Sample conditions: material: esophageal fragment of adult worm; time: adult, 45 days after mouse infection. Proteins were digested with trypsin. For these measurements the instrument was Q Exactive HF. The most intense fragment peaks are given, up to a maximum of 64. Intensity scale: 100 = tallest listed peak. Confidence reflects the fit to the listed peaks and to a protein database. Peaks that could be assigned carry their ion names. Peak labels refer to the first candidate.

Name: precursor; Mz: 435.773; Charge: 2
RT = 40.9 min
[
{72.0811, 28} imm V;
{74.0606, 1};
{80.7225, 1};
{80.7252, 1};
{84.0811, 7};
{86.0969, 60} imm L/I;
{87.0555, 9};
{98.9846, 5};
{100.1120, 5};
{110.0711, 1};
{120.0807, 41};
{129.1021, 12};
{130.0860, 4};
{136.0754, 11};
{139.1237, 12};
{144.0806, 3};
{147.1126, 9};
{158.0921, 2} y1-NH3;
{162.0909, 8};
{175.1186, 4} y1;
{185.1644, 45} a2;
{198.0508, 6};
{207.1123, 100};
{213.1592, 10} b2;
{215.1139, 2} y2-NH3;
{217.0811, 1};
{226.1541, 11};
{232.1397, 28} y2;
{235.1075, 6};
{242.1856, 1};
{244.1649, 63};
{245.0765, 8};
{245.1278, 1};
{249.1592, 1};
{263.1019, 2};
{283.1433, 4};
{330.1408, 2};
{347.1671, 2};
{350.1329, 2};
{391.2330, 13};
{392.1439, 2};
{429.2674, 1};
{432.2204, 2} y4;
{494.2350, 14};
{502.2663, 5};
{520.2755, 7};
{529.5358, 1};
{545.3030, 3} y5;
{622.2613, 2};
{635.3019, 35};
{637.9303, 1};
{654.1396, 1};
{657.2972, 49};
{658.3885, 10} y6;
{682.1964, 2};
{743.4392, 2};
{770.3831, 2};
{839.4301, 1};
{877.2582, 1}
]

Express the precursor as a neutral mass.
Subtract 1.00728 from the m/z and multiply the result by 2: 869.531 Da.

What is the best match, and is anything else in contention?
IVLIAEGR (98%)
Likely co-fragmented peptide: SFDEFPK [z=2] - 147.1126 -> y1, 235.1075 -> b2, 244.1649 -> y2, 350.1329 -> b3, 391.2330 -> y3, 520.2755 -> y4, 635.3019 -> y5